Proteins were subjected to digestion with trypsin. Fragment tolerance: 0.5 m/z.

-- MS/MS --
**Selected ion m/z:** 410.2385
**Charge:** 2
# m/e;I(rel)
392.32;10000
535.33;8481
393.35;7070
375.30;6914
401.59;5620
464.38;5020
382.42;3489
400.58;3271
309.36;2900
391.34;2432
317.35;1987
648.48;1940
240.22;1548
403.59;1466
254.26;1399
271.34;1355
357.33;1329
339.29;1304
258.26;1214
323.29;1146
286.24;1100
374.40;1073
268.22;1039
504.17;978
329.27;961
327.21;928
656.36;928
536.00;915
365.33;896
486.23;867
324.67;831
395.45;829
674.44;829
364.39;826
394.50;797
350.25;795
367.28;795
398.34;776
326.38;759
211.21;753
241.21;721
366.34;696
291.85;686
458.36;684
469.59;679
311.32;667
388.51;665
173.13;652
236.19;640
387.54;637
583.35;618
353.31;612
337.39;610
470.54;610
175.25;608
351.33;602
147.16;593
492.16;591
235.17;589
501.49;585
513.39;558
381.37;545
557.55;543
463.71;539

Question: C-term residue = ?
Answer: K, lysine.

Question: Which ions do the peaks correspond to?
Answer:
ion	m/z
y1	147.16
b3-NH3 or y5++	268.22
y3	317.35
b4-NH3	339.29
precursor-H2O++	401.59
y4	464.38
b5-NH3	486.23
y5	535.33
y6	648.48
b7-NH3	656.36

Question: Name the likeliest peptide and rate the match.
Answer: NGLAFGLK (almost certain, 99%)